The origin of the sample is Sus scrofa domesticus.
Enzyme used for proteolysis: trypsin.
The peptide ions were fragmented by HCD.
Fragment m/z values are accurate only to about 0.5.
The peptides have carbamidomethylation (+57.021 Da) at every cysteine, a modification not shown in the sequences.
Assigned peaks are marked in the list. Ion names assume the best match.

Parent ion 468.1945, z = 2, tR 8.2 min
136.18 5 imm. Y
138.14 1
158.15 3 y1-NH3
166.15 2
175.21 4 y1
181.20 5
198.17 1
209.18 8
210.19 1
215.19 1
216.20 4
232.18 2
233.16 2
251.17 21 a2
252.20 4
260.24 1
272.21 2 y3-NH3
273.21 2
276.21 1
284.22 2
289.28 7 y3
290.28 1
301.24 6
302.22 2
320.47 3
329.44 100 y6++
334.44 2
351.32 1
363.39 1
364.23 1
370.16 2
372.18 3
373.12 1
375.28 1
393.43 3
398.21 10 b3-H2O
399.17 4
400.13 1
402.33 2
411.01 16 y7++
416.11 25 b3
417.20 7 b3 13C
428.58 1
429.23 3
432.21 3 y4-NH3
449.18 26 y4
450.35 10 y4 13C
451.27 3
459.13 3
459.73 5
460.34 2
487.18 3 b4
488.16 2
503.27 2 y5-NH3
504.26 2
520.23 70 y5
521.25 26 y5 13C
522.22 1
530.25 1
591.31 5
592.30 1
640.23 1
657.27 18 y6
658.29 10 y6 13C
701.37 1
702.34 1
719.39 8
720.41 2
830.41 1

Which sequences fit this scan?
DYHACGGR
Estimated confidence: 0.99
Other possibilities: nothing close

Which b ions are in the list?
b3 and b4.

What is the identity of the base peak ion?
At m/z 329.44: y6++, corresponding to the last 6 residues (HACGGR), charge 2+.

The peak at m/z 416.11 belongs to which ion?
The peak at m/z 416.11 is the ion b3, which here means the first 3 residues (DYH), charge 1+.

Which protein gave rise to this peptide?
Major seminal plasma glycoprotein PSP-I (P35495), residues 26 to 33 (shared; other genes: 6).